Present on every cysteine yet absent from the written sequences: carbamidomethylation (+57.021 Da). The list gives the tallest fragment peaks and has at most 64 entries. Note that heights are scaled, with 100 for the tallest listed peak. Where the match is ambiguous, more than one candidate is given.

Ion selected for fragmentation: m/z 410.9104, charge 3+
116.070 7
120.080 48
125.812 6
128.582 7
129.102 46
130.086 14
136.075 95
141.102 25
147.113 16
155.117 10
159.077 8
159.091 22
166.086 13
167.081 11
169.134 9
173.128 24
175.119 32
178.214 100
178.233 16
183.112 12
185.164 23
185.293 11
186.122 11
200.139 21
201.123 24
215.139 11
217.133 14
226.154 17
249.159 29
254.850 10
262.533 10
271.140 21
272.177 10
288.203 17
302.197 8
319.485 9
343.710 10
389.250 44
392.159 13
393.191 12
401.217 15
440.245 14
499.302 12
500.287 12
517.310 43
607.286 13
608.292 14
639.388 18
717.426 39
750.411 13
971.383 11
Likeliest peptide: LSAK[GG]SLQTLR
Confidence in the match: 0.99
Close rivals: none in contention
PTMs: a diglycine remnant of ubiquitin on K4; Monoisotopic mass: 1229.7092 Da; Precursor mass error: +0.2 ppm; Matched intensity: 27%; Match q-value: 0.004; From protein: Protein zer-1 homolog (ZER1, Q7Z7L7); Position in protein: 116-125; Precursor neutral mass: 1229.709 Da
Peak identities: [(389.25, "y3"), (517.31, "y4"), (717.43, "y6"), (175.12, "y1"), (173.13, "a2"), (201.12, "b2"), (288.20, "y2"), (401.22, "internal SAK[GG]"), (183.11, "b2-H2O"), (500.29, "y4-NH3"), (499.30, "y4-H2O"), (186.12, "y3-H2O²⁺")]

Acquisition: Species of origin: Homo sapiens. Sample details: strain: HEK293T; material: cells; genotype: mysterin wild type overexpression; extract: K-ε-GG ubiquitin remnant peptide enrichment. The digest was prepared with trypsin. Run on Orbitrap Fusion Lumos, fragmented with HCD.